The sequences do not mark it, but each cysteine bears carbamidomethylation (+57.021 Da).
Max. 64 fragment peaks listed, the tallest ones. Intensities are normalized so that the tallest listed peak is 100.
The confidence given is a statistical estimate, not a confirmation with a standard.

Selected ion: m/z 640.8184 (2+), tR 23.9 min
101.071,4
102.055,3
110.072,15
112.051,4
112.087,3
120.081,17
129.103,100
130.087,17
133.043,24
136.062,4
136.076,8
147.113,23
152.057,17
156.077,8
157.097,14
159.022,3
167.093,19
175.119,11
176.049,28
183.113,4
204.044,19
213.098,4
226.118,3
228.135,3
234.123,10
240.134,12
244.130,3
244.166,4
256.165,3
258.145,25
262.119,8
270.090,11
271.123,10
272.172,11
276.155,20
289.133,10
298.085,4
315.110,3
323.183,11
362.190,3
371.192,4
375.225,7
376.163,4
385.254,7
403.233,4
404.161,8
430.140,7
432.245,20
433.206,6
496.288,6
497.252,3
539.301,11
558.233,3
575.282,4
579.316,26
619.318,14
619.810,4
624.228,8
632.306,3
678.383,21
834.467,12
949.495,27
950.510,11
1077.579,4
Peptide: (carb)-CKDGVVFGVEK, 99%
PTMs: carbamylation on the N-terminus
Chemical formula: C55H89N15O18S
Monoisotopic mass: 1279.6231 Da
Backbone bonds with an ion: 9 of 10
Species: Homo sapiens
Fragment matches:
147.113: y1
276.155: y2
375.225: y3
432.245: y4
579.316: y5
678.383: y6
834.467: y8
949.495: y9
539.301: y10^2
204.044: b1
129.103: y1-H2O
130.087: y1-NH3
258.145: y2-H2O
315.110: b2-NH3
430.140: b3-NH3
176.049: a1
632.306: parent-NH3^2
256.165: int. GVV
371.192: int. DGVV
403.233: int. GVVF
433.206: int. FGVE
102.055: E immonium
120.081: F immonium
133.043: C(cam) immonium

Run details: The biological material was derived from Homo sapiens. Conditions of this sample: material: lung tissue; clinical group: adjacent non-tumor lung; method: label-free LC-MS/MS, Q Exactive, basic reversed-phase fractionation; fraction: bRPLC fraction 05. The protease used was trypsin. Fragment ions were generated by HCD.